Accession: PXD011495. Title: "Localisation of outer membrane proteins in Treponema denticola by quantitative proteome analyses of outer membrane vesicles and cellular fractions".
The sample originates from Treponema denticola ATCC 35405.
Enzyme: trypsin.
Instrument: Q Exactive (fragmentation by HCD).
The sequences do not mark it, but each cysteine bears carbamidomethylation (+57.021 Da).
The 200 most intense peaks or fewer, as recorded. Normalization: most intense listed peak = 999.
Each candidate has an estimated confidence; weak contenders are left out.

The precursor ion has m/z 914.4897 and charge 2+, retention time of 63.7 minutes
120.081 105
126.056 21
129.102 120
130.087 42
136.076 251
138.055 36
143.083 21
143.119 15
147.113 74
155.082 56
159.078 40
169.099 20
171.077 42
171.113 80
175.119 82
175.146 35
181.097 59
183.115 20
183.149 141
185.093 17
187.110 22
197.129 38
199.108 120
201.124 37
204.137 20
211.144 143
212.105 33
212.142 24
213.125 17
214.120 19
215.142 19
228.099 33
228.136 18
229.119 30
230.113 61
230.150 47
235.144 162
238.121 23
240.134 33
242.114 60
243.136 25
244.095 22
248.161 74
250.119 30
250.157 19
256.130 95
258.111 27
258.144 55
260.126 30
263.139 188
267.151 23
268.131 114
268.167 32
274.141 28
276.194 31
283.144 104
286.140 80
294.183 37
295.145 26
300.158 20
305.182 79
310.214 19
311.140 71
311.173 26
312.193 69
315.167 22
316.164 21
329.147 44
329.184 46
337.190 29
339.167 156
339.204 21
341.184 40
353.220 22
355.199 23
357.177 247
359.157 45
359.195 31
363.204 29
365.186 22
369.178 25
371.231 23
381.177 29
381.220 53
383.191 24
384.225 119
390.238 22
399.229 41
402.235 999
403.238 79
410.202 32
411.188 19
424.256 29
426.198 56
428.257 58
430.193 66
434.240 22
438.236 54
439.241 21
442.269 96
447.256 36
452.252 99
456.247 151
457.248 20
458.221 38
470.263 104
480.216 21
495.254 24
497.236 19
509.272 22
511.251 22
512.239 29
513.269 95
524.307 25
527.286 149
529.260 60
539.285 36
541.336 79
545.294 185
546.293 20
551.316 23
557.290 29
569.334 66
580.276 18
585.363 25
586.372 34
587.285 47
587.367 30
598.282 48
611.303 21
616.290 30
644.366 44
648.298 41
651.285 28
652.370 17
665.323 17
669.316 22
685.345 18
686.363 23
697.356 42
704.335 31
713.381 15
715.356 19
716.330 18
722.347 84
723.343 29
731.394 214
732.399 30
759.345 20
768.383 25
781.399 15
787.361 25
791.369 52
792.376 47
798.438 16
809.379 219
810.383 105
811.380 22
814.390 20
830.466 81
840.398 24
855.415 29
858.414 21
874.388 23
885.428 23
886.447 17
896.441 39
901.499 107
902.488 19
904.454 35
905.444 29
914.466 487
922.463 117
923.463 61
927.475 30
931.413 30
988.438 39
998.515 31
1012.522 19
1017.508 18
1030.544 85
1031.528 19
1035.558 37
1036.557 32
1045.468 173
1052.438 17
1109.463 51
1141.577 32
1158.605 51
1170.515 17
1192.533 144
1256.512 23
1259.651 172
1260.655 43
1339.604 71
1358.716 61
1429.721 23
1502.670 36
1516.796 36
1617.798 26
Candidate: LPTSAVTQEAVSVE[Methyl]PGTK (prob. 90%)
Error: +1.3 ppm
Bond coverage: 16 of 17
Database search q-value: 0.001
Taxon: Treponema denticola
Marked peaks:
- y4, 402.235
- int(PTSA), 357.177
- y7, 731.394
- y5, 545.294
- y12, 1259.651
- int(PTSAV), 456.247
- y5-H2O, 527.286
- b2, 211.144
- a2, 183.149
- int(PT), 199.108
- y1-H2O, 129.102
- y4-H2O, 384.225
- int(PTS-H2O), 268.131
- y9, 901.499
- b5, 470.263
- b5-H2O, 452.252
- a5, 442.269
- int(PGT), 256.130
- y10, 1030.544
- y8, 830.466
- int(PTS), 286.140
- int(AV), 171.113
- y3, 305.182
- a6, 541.336
- y4 isotope, 403.238
- y2, 248.161
- y1, 147.113
- b3, 312.193
- b6, 569.334
- int(TQEA), 430.193
- y13, 1358.716
- int(TQ), 230.113
- int(TSA-H2O), 242.114
- int(PT-H2O), 181.097
- int(PG), 155.082
- int(SAV), 258.144
- y11, 1158.605
- y2-H2O, 230.150
- int(VTQ), 329.184
- int(TQE), 359.157
- y6, 644.366
- int(QEA), 329.147
- y12 isotope, 1260.655
- y1-NH3, 130.087
- b4, 399.229
- int(SA), 159.078
- int(VT), 201.124
- b3-H2O, 294.183
- y15, 1516.796
- int(TQ-H2O), 212.105
- int(SAV-H2O), 240.134
- y11-NH3, 1141.577
- b10, 998.515
- int(TSAV), 359.195
- y7 isotope, 732.399
- b9, 927.475
- int(TSA), 260.126
- int(PTSAVT), 557.290
- int(QE), 258.111
- int(VTQ-H2O), 311.173
- int(VE[Methyl]), 243.136
- int(PGT-H2O), 238.121
- a4, 371.231
- b6-H2O, 551.316
- int(VS), 187.110
- int(PTSAV) isotope, 457.248
- y5 isotope, 546.293
- int(VT-H2O), 183.115
- int(VS-H2O), 169.099
- int(EAV), 300.158
- int(VE[Methyl]-CO), 215.142
- y10-H2O, 1012.522
- b7-H2O, 652.370
- b8, 798.438
- int(AV-CO), 143.119
- y7-H2O, 713.381